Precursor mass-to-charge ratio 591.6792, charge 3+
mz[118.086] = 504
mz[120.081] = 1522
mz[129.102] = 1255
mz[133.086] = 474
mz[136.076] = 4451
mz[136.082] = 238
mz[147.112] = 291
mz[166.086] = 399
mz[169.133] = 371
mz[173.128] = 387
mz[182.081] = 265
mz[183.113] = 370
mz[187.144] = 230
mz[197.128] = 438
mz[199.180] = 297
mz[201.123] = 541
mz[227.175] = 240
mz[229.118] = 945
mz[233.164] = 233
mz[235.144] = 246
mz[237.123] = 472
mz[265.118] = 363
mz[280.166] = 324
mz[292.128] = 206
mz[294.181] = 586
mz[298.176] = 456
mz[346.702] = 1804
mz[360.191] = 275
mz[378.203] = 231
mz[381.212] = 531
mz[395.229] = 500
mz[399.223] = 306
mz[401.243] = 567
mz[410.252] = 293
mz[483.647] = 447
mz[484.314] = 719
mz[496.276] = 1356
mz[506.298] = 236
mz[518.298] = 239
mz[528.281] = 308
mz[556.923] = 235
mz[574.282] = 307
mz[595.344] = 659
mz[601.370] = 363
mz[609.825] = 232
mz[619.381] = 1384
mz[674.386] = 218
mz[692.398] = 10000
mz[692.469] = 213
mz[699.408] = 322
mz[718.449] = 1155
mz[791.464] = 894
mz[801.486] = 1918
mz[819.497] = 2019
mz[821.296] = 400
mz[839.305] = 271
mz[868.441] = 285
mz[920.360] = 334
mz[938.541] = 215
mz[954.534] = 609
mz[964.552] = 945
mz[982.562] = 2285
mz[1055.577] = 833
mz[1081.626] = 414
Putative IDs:
1. KLYTLVTYVPVTTFK | 99%
Formula: C87H137N17O22
Theoretical neutral mass: 1772.0124 Da
Precursor error: +1.9 ppm
Intensity explained: 81%
Bond coverage: 11 of 14
Protein match: Large ribosomal subunit protein eL31 (RPL31, P62899)
Protein's organism: Homo sapiens
Assigned peaks:
147.112 y1
294.181 y2
395.229 y3
496.276 y4
595.344 y5
298.176 y5^2
692.398 y6
346.702 y6^2
791.464 y7
954.534 y8
1055.577 y9
506.298 b4
619.381 b5
718.449 b6
819.497 b7
410.252 b7^2
982.562 b8
1081.626 b9
129.102 y1-18
378.203 y3-17
674.386 y6-18
601.370 b5-18
801.486 b7-18
401.243 b7-18^2
964.552 b8-18
169.133 internal-VP-28
173.128 internal-VT-28
183.113 internal-VT-18
197.128 internal-VP
201.123 internal-VT
237.123 internal-YT-28
265.118 internal-YT
360.191 internal-YVP
399.223 internal-PVTT
120.081 immonium F
136.076 immonium Y

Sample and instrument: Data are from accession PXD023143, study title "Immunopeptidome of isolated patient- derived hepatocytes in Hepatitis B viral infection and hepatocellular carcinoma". Organism: Homo sapiens. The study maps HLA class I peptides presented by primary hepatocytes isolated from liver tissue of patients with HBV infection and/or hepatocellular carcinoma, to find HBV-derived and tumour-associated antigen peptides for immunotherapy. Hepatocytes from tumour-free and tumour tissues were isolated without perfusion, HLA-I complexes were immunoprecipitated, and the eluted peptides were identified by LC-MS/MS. Recorded for this sample: extract: HLA-I bound peptides (immunoprecipitation). Enzyme: none (no digestion step). Instrument: Orbitrap Fusion Lumos, HCD.